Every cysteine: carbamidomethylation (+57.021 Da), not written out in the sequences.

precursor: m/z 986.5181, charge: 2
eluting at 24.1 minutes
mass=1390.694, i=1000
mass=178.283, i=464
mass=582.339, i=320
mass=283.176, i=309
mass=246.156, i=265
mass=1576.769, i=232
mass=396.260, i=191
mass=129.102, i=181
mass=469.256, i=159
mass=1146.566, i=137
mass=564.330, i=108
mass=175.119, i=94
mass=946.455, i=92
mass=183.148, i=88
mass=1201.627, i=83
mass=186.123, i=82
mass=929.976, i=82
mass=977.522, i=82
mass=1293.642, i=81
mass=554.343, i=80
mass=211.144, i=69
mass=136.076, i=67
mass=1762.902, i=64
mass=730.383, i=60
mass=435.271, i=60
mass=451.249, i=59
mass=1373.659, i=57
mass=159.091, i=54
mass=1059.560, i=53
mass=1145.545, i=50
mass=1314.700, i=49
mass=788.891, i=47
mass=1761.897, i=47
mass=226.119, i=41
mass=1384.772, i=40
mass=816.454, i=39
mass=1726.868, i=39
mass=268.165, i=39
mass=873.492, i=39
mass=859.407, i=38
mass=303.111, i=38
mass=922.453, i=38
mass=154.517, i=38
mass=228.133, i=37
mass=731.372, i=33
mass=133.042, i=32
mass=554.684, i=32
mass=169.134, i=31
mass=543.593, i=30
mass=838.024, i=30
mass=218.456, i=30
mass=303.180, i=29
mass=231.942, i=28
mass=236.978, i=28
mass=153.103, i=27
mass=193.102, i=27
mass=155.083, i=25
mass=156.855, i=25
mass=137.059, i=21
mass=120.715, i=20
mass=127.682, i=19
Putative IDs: {"LPGKWPFSLSEQQLDAR": "firm"}
Chemical formula: C90H138N24O26; Matched intensity: 66%; Organism: Mus musculus; Residues whose order the peaks leave open: S8-L9, S10-E11, Q12-D15
Annotated peaks:
155.083 internal PG
159.091 imm. W
175.119 y1
183.148 a2
186.123 internal GK
211.144 b2
246.156 y2
268.165 b3
283.176 internal PGK
396.260 b4
469.256 internal PGKW
554.343 a5
564.330 b5-H2O
582.339 b5
730.383 y6
788.891 y13++
929.976 y16++
946.455 y8
1146.566 y10
1293.642 y11
1373.659 y12-NH3
1390.694 y12
1576.769 y13
1726.868 b15
1761.897 y15
1762.902 y15 isotope

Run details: Sample from Mus musculus. Conditions of this sample: material: chromatoid body from testis; genotype: Smg6 germ-cell conditional knockout (Ngn3-Cre); extract: DDX4 immunoprecipitation (chromatoid body isolation). For digestion, trypsin was used. Instrument used: LTQ Orbitrap Elite. Fragmentation used: HCD.